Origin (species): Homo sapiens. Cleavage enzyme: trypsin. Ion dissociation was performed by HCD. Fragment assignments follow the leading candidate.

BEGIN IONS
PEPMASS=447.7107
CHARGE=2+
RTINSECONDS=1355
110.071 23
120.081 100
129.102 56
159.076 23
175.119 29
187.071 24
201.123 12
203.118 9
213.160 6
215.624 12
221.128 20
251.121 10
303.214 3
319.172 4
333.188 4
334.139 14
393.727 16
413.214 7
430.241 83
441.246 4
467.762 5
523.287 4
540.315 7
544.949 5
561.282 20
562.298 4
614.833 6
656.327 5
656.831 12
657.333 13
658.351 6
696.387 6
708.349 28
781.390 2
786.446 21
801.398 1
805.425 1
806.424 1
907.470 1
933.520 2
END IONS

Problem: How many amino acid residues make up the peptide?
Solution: 8 amino acid residues.

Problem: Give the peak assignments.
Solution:
y1 +R: 175.119
y3 +AS: 333.188
y4 +P: 430.241
y4++: 215.624
y5 +M: 561.282
y6 +F: 708.349
b2 +GE: 187.071
b3 +F: 334.139
y4-NH3: 413.214
a2: 159.076
imm F: 120.081

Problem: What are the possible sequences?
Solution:
#1 GEFMPASR, 0.99

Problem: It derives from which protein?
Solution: DNA polymerase epsilon catalytic subunit A (POLE, Q07864), residues 673 to 680.

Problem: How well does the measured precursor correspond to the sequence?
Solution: The computed m/z is 447.7105; the error is therefore +0.3 ppm.